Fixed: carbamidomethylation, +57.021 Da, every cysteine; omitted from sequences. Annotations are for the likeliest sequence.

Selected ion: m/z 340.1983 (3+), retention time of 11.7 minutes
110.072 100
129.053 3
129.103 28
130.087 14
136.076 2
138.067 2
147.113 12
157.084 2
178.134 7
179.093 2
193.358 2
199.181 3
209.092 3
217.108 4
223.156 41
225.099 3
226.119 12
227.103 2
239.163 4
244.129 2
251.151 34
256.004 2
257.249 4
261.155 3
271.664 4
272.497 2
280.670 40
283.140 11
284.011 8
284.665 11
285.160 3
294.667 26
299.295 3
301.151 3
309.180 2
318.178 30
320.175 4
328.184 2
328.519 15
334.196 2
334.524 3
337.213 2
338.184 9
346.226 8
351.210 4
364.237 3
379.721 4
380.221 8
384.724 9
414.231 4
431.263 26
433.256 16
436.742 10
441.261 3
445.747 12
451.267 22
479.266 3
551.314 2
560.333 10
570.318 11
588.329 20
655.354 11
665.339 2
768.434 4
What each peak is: 147.113 [y_1]; 261.155 [y_2]; 318.178 [y_3]; 431.263 [y_4]; 284.665 [y_5^2]; 655.354 [y_6]; 328.184 [y_6^2]; 768.434 [y_7]; 384.724 [y_7^2]; 441.261 [y_8^2]; 251.151 [b_2]; 364.237 [b_3]; 451.267 [b_4]; 588.329 [b_5]; 294.667 [b_5^2]; 351.210 [b_6^2]; 379.721 [b_7^2]; 436.742 [b_8^2]; 129.103 [y_1-H2O]; 130.087 [y_1-NH3]; 244.129 [y_2-NH3]; 301.151 [y_3-NH3]; 414.231 [y_4-NH3]; 346.226 [b_3-H2O]; 433.256 [b_4-H2O]; 570.318 [b_5-H2O]; 223.156 [a_2]; 560.333 [a_5]; 334.196 [prec-H2O^3]; 334.524 [prec-NH3^3]; 225.099 [SH internal]; 320.175 [LSH-H2O internal]; 338.184 [LSH internal]; 110.072 [imm. H]
Interpretation: HILSHIGNK (99%)
Mods: none
Formula: C45H75N15O12
Calculated monoisotopic mass: 1017.5720 Da
Neutral mass: 1017.573 Da

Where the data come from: Biological source: Homo sapiens. The enzyme used for digestion was trypsin. Ion dissociation was performed by HCD.